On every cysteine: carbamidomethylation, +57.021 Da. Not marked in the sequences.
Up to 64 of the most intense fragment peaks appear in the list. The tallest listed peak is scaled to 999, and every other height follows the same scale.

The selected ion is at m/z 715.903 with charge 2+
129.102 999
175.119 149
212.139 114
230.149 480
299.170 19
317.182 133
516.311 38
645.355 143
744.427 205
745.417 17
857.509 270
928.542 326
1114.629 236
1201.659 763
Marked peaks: 175.119 = y1, 516.311 = y4, 645.355 = y5, 744.427 = y6, 857.509 = y7, 928.542 = y8, 1114.629 = y9, 1201.659 = y10, 230.149 = b2, 317.182 = b3, 212.139 = b2-H2O, 299.170 = b3-H2O
Top hit: TKSWALVEVLER
Est. probability: 99%
Modified residues: none
Formula: C65H107N17O19
Calculated mass: 1429.7929 Da
Protein's organism: Pseudomonas putida
Neutral mass: 1429.791 Da
Order not fixed by the main ion series: T1-K2, V9-E11

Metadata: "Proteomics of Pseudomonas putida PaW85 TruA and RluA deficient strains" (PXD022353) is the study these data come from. The sample was taken from Pseudomonas putida KT2440. Experimental condition: strain: PaW85 (KT2440 isogenic); material: whole cells; genotype: rluA deletion; medium: M9 glucose + casamino acids; time: mid-log phase. The peptides come from proteins digested with trypsin. Tandem mass spectra were obtained on LTQ Orbitrap XL.